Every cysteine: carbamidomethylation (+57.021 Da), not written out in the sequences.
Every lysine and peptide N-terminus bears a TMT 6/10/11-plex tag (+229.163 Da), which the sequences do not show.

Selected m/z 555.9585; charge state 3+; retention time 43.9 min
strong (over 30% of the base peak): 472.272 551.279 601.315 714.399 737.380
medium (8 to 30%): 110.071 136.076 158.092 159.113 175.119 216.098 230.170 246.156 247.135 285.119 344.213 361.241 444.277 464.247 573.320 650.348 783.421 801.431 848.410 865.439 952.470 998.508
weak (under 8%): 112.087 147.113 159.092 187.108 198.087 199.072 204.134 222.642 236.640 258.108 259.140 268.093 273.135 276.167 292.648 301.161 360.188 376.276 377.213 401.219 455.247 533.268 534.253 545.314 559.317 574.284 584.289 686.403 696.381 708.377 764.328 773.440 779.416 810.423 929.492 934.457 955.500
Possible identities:
  NQELSQSVSSTTR - high
Chemical formula: C64[13C]4H117N20[15N]O27
Theoretical neutral mass: 1664.8532 Da
Precursor error: +0.3 ppm
Bonds covered: 12 of 12
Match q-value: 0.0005
Protein: TATA element modulatory factor (TMF1, P82094)
Position in protein: 757-769
Species: Homo sapiens
Observed mass: 1664.854 Da
Labelled peaks: 601.315 is b(3) | 551.279 is y(5) | 472.272 is b(2) | 737.380 is y(7) | 714.399 is b(4) | 175.119 is y(1) | 650.348 is y(6) | 573.320 is a(3) | 230.170 is intact tag | 801.431 is b(5) | 344.213 is b(1) | 952.470 is y(9) | 783.421 is b(5)-H2O | 464.247 is y(4) | 865.439 is y(8) | 159.113 is int SV-CO | 216.098 is int SQ | 998.508 is b(7)-H2O | 158.092 is y(1)-NH3 | 848.410 is y(8)-NH3 | 444.277 is a(2) | 259.140 is y(2)-NH3 | 198.087 is int SQ-H2O | 686.403 is a(4) | 187.108 is int SV | 934.457 is y(9)-H2O | 773.440 is a(5) | 455.247 is b(2)-NH3 | 258.108 is int QE | 112.087 is imm(R-NH3) | 377.213 is y(3) | 360.188 is y(3)-NH3 | 276.167 is y(2) | 533.268 is y(5)-H2O | 584.289 is b(3)-NH3 | 534.253 is y(5)-NH3 | 929.492 is b(6)

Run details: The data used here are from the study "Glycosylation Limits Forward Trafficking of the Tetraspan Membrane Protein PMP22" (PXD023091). Sample source (organism): Homo sapiens. The sample: strain: HEK293; material: cell lysate; treatment: anti-myc co-immunoprecipitation (PMP22 bait); extract: anti-myc immunoprecipitate; method: TMT 6-plex, MudPIT LC-MS/MS. The digesting enzyme was trypsin. Peptides were fragmented with HCD.